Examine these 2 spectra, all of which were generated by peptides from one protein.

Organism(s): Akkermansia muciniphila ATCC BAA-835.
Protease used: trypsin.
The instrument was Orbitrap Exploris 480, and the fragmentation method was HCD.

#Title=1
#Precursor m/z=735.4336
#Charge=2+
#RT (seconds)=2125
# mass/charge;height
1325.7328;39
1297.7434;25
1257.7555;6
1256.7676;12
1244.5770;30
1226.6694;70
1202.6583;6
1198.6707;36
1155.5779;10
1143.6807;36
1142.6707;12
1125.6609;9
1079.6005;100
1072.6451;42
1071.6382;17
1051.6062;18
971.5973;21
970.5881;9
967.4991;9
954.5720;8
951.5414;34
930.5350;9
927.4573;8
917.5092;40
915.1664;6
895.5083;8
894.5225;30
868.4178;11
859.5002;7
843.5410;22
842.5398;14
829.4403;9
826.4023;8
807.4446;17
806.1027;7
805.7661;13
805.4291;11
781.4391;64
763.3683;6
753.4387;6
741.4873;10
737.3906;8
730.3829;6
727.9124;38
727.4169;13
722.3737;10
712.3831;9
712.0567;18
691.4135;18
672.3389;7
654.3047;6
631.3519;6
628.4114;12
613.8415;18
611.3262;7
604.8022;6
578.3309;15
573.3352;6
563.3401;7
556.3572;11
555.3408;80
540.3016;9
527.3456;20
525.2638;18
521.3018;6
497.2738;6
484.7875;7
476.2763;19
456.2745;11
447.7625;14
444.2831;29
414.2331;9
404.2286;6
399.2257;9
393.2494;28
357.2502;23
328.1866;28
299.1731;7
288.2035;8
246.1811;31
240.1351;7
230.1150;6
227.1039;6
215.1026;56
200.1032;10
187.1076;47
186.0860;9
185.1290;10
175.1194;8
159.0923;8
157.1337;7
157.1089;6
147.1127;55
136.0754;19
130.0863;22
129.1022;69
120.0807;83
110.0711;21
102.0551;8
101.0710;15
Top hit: DVLATQTLALSPLK
Probability correct: 99%
Alternatives: none close
What each peak is:
imm. Q 101.0710
y1-H2O 129.1022
y1-NH3 130.0863
y1 147.1127
a2 187.1076
b2 215.1026
b3 328.1866
y3 357.2502
b4 399.2257
y4 444.2831
y11-NH3++ 563.3401
y6 628.4114
y7 741.4873
y8 842.5398
y9 970.5881
y10 1071.6382
y11-NH3 1125.6609
y11 1142.6707
Looks chimeric with: RIWVPELGQFVK [z=2] - y2 246.1811, y3 393.2494, b3 456.2745, b4 555.3408, y5 578.3309, y6 691.4135, b6 781.4391, b7 894.5225, y8 917.5092, b8 951.5414, b9 1079.6005, y10 1202.6583, b10 1226.6694, b11 1325.7328

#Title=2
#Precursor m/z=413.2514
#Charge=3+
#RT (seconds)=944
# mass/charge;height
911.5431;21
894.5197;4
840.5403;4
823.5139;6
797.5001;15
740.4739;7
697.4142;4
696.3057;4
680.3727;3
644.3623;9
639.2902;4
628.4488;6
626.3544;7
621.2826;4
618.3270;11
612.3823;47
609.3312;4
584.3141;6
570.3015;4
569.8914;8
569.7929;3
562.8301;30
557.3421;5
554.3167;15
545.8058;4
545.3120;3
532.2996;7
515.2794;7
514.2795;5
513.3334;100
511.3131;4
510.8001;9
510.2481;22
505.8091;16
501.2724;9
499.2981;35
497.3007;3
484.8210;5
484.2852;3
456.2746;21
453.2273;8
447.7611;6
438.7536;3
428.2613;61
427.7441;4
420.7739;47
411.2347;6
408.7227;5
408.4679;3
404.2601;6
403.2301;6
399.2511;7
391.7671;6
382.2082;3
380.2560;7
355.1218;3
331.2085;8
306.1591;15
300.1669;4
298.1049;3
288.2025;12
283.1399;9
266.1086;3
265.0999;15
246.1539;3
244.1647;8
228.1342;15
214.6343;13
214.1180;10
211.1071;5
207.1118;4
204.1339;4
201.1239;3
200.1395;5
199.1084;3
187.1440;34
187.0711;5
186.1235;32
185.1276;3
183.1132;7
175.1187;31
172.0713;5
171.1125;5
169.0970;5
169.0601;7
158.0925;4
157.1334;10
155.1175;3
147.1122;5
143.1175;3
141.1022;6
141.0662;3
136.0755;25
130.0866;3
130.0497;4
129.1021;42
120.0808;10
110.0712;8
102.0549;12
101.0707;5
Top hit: INVNGKLAPGVR
Probability correct: 99%
Alternatives: none close
What each peak is:
y1-NH3 158.0925
y1 175.1187
a2 200.1395
b2-NH3 211.1071
y4++ 214.6343
b2 228.1342
NGK internal 300.1669
y3 331.2085
y8++ 399.2511
y4-NH3 411.2347
y4 428.2613
y9-NH3++ 447.7611
y9++ 456.2746
y10-NH3++ 497.3007
y5 499.2981
y10++ 505.8091
y11-NH3++ 554.3167
y11++ 562.8301
b6-NH3 609.3312
y6 612.3823
y7 740.4739
y8 797.5001
y9-NH3 894.5197
y9 911.5431

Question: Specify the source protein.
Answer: 3-isopropylmalate dehydratase large subunit (leuC, B2UPW8).

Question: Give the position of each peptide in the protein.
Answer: DVLATQTLALSPLK (151-164), INVNGKLAPGVR (168-179).

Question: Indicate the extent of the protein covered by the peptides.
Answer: Sequence coverage is 6% (26 of 470 residues).